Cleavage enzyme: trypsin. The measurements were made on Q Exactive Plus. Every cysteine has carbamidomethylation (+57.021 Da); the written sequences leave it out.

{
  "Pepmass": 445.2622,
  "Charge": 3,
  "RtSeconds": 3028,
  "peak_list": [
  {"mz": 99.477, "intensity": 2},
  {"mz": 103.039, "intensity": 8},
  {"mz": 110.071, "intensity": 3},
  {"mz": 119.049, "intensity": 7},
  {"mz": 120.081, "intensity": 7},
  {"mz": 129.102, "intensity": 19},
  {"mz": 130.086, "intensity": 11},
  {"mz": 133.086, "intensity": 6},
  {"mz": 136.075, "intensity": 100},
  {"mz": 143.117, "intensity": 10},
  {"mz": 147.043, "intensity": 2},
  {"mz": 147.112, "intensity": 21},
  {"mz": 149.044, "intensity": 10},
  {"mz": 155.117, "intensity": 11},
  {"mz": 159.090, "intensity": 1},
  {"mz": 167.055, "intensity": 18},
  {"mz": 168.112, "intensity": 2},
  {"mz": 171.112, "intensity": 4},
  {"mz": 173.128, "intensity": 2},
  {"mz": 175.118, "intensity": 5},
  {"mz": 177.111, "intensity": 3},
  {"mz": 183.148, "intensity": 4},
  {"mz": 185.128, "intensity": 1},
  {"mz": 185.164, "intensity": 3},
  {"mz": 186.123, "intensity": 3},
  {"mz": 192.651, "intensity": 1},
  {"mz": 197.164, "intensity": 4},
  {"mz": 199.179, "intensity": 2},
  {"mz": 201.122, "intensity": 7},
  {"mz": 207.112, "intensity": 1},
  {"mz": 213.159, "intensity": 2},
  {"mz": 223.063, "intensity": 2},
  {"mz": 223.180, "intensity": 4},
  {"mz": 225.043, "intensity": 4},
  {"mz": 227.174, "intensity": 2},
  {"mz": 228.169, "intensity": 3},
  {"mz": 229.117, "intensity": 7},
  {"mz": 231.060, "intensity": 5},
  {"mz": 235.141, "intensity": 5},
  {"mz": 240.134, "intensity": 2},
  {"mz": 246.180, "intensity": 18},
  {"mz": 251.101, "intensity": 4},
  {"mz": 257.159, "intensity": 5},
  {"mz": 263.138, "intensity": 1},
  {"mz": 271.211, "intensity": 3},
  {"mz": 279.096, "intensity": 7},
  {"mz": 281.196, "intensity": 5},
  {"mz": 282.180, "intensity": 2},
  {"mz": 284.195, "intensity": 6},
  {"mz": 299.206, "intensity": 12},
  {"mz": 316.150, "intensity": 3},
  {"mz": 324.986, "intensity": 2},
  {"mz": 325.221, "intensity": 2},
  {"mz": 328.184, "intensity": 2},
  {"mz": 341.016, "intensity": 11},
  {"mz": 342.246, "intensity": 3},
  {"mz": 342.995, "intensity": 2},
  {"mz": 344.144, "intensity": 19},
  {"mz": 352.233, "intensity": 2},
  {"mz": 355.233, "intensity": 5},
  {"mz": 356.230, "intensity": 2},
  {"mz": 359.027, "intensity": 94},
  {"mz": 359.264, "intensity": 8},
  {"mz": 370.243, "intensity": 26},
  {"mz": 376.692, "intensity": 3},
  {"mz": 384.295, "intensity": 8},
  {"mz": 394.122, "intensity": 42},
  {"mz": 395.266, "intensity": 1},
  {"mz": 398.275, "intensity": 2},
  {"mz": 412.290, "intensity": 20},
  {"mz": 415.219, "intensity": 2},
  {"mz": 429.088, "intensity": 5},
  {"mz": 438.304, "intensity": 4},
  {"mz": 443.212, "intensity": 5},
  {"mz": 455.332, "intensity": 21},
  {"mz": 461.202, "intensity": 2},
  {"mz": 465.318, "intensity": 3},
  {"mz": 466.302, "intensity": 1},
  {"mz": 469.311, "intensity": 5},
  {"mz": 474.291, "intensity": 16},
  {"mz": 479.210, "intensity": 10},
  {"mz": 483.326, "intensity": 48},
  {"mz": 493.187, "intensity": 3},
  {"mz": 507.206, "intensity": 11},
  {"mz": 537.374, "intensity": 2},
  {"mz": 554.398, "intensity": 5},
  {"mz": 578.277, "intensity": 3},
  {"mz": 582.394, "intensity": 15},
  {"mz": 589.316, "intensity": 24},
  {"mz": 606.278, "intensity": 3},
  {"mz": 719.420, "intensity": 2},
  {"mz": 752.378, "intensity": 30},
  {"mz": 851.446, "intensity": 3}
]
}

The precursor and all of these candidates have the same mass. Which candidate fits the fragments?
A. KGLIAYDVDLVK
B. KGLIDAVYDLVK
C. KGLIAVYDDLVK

Candidate C. Matched b and y ions stand at 9 for A, 7 for B and 13 for C.

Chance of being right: 99%
Assigned peaks: 136.075: immonium Y, 483.326: b(5), 394.122: internal-YDD, 752.378: y(6), 589.316: y(5), 455.332: a(5), 147.112: y(1), 412.290: b(4), 129.102: y(1)-H2O, 344.144: internal-DDL, 246.180: y(2), 474.291: y(4), 582.394: b(6), 299.206: b(3), 130.086: y(1)-NH3, 507.206: internal-YDDL, 143.117: internal-GL-CO, 384.295: a(4), 359.264: y(3), 279.096: internal-YD, 229.117: internal-DL, 201.122: internal-DL-CO, 284.195: internal-GLI, 355.233: internal-GLIA, 554.398: a(6), 281.196: b(3)-H2O, 443.212: internal-DDLV, 235.141: internal-VY-CO, 231.060: internal-DD, 171.112: internal-GL, 251.101: internal-YD-CO, 493.187: internal-VYDD, 851.446: y(7), 271.211: a(3), 228.169: y(2)-H2O, 465.318: b(5)-H2O, 186.123: b(2), 185.164: internal-LV-CO, 376.692: y(6) 2+, 213.159: internal-LV, 282.180: b(3)-NH3, 227.174: internal-LI, 199.179: internal-LI-CO, 328.184: internal-DLV, 168.112: b(2)-H2O, 466.302: b(5)-NH3, 185.128: internal-IA, 263.138: internal-VY, 395.266: b(4)-NH3